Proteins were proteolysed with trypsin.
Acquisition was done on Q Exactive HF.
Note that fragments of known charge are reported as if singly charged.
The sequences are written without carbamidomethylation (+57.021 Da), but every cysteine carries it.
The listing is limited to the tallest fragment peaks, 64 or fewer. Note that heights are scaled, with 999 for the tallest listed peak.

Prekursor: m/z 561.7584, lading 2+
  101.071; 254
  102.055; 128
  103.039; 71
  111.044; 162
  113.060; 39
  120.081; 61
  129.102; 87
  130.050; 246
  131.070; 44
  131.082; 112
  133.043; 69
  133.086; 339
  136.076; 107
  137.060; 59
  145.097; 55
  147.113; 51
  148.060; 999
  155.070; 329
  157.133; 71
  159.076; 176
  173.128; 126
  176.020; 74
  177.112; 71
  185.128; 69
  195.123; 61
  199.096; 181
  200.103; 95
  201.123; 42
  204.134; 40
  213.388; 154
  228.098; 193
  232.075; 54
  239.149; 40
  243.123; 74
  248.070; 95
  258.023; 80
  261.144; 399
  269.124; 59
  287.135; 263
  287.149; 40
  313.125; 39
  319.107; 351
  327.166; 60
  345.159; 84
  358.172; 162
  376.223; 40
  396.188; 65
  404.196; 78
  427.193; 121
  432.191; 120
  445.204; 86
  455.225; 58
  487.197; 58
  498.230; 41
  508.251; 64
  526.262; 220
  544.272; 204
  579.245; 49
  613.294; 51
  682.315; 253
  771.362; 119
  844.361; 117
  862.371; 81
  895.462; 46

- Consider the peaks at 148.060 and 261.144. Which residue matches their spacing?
  Subtraction gives 113.084, which matches the residue mass of leucine or isoleucine (L/I) (113.084).

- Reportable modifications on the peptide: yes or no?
  None.

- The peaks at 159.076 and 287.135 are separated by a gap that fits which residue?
  For a gap of 128.059, the match is glutamine (Q), with residue mass 128.059.

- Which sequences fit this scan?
  SAQASVSCALE
Chance of being right: 0.99

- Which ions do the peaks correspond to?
  101.07  Imm-Q
102.06  Imm-E
130.05  y1-H2O
131.08  a2
133.04  Imm-C(cam)
148.06  y1
157.13  AL-CO internal
159.08  b2
185.13  AL internal
200.10  AQ internal
232.08  CA internal
248.07  SC internal
261.14  y2
269.12  b3-H2O
287.14  b3
319.11  SCA internal
345.16  CAL internal
358.17  b4
427.19  b5-H2O
432.19  SCAL internal
445.20  b5
526.26  b6-H2O
544.27  b6
579.25  y5
613.29  b7-H2O
844.36  b9-H2O
862.37  b9

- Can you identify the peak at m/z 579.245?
  That peak, m/z 579.245, is y5: the last 5 residues (SCALE), charge 1+.